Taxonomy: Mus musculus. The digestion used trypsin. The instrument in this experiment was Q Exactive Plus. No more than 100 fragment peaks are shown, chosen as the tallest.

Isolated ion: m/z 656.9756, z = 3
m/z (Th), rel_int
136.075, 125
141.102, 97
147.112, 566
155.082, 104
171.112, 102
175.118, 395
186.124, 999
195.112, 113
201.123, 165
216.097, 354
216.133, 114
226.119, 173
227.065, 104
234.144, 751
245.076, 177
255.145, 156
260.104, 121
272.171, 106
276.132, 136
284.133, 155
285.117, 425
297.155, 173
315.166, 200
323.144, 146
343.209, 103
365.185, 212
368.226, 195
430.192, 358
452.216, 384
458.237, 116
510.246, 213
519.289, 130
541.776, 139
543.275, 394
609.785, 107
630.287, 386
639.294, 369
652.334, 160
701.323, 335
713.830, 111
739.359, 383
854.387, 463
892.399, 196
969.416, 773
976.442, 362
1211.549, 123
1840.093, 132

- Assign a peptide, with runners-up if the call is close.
  GKEDISQNKDDSSLSMSK
Probability: 99%
Could also be: none in contention

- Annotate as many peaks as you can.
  [(147.112, "y1"), (234.144, "y2"), (365.185, "y3"), (452.216, "y4"), (652.334, "y6"), (739.359, "y7"), (854.387, "y8"), (969.416, "y9"), (1211.549, "y11"), (713.830, "y13++"), (892.399, "y16++"), (186.124, "b2"), (315.166, "b3"), (430.192, "b4"), (543.275, "b5"), (216.133, "y2-H2O"), (297.155, "b3-H2O"), (201.123, "int. IS"), (216.097, "int. SQ"), (227.065, "int. ED-H2O"), (245.076, "int. ED"), (458.237, "int. SQNK")]

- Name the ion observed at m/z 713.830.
  m/z 713.830 is identified as y13++, representing the last 13 residues (SQNKDDSSLSMSK), charge 2+.

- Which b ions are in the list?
  b2, b3, b4 and b5.